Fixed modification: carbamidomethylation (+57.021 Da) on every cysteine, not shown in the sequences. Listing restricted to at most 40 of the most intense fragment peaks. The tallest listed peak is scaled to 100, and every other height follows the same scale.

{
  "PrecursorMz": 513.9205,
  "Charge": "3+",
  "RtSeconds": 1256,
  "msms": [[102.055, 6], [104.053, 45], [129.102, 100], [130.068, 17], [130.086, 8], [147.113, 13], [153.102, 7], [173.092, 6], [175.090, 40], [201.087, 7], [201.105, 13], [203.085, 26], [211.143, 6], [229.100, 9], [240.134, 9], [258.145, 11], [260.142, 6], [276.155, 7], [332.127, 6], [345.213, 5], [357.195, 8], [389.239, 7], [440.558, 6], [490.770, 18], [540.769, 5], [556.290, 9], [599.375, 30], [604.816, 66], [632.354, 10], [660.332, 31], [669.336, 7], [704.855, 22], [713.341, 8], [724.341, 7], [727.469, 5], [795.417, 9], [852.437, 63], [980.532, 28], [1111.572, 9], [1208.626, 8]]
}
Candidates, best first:
  MAEPMKGYMRPTK: very high
Modifications: none
Chemical formula: C66H110N18O18S3
Mass error: -0.7 ppm
Intensity explained: 82%
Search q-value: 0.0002
Order taken from the database: M9-R10, P11-T12
Peak labels:
129.102 y(1)-H2O
604.816 y(10) 2+
852.437 y(7)
104.053 M immonium
175.090 a(2)
660.332 y(11)-H2O 2+
980.532 y(8)
203.085 b(2)
704.855 y(12) 2+
490.770 y(8) 2+
201.105 internal PM-CO
147.113 y(1)
632.354 y(5)
1111.572 y(9)
795.417 y(6)
229.100 internal PM
556.290 y(9) 2+
357.195 internal PMK
1208.626 y(10)
130.086 y(1)-NH3
201.087 internal AE
669.336 y(11) 2+
173.092 internal AE-CO
260.142 internal MK
102.055 E immonium
332.127 b(3)
345.213 y(3)

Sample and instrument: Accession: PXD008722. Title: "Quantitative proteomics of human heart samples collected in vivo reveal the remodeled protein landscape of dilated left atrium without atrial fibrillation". Sample species: Homo sapiens. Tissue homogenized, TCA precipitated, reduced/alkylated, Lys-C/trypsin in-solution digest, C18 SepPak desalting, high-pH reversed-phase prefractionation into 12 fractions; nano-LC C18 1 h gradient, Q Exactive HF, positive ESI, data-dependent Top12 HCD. Sample details: material: right atrium biopsy; clinical group: mitral valve regurgitation; fraction: 11. Enzymatic digestion was performed using trypsin. Fragmentation type: HCD.